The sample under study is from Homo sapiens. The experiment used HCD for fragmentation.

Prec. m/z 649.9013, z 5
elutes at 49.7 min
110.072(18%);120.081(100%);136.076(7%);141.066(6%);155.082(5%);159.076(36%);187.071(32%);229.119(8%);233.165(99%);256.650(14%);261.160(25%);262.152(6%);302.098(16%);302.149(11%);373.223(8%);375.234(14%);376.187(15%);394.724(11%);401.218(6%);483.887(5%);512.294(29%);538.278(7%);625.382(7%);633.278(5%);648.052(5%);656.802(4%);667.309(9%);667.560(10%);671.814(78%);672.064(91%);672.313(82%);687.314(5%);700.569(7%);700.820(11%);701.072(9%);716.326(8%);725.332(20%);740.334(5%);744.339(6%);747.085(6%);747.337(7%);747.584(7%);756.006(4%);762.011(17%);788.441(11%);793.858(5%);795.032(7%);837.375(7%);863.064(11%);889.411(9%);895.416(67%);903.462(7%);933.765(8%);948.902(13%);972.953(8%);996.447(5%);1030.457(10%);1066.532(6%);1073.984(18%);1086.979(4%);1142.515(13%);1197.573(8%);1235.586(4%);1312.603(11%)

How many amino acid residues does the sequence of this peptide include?
It contains 28 residues.

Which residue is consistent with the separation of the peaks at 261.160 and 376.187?
The gap amounts to 115.027; the matching residue is aspartate (D) at residue mass 115.027.

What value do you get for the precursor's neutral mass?
From (m/z − 1.00728) × 5 we get 3244.470 Da.

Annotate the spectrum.
120.081 → imm F
233.165 → a2
895.416 → y23^3+
159.076 → internal GT
187.071 → internal DA
512.294 → y4
261.160 → b2
725.332 → y11^2+
110.072 → imm H
1073.984 → y18^2+
762.011 → y19^3+
302.098 → internal DAD
376.187 → b3
375.234 → y3
256.650 → y4^2+
1142.515 → y19^2+
302.149 → internal PGF
788.441 → y6
863.064 → y22^3+
394.724 → y6^2+
1312.603 → y10
716.326 → b7
1197.573 → y9
933.765 → y24^3+
229.119 → internal LD
972.953 → y16^2+
625.382 → y5
903.462 → y7
795.032 → y20^3+
136.076 → imm Y
538.278 → internal PGFVH
837.375 → y13^2+
401.218 → internal PGFV
262.152 → y2
1066.532 → y8
141.066 → internal GT-H2O
155.082 → internal PG
687.314 → y17^3+
793.858 → y12^2+
483.887 → y11^3+
656.802 → y10^2+

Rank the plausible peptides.
FLDADPGFVHSDGTISHHDMYDYLHLSR (prob. 99%)

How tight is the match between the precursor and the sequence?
+0.9 ppm, based on a calculated m/z of 649.9007.

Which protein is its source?
Platelet-activating factor acetylhydrolase IB subunit alpha1 (PAFAH1B3, Q15102), residues 171 to 198.